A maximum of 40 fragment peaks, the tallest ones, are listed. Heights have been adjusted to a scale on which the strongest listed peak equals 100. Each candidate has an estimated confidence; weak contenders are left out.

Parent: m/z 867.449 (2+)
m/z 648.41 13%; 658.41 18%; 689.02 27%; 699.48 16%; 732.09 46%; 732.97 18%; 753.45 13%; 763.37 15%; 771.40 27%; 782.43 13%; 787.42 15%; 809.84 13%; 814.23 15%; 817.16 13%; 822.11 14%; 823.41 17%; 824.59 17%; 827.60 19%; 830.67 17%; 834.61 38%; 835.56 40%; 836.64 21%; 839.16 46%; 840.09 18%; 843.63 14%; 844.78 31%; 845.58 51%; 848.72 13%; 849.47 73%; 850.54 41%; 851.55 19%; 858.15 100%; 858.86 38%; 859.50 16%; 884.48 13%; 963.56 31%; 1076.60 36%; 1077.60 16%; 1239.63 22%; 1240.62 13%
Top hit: DIEHYILSVM(diox)NIVR
Confidence in the match: very likely, 85%
Alternatives: none of these (long shot, 15%)
Modified residues: dioxidation on M10; Matched intensity: 32%; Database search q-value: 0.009
Ion assignments: b5+ = 658.41, y11++ = 689.02, b6-H2O+ or y12++ = 753.45, y6+ = 763.37, b6+ = 771.40, precursor-H2O++ = 858.15, b7+ = 884.48, y8+ = 963.56, y9+ = 1076.60, y9+ iso1 = 1077.60, y10+ = 1239.63, y10+ iso1 = 1240.62

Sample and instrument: Sample conditions: run type: standard; material: synthetic tryptic peptide pool. Fragmentation: CID; instrument: Orbitrap Fusion ETD. Low-resolution MS/MS; allow 0.5 m/z on fragment masses. Origin: chemical peptide synthesis.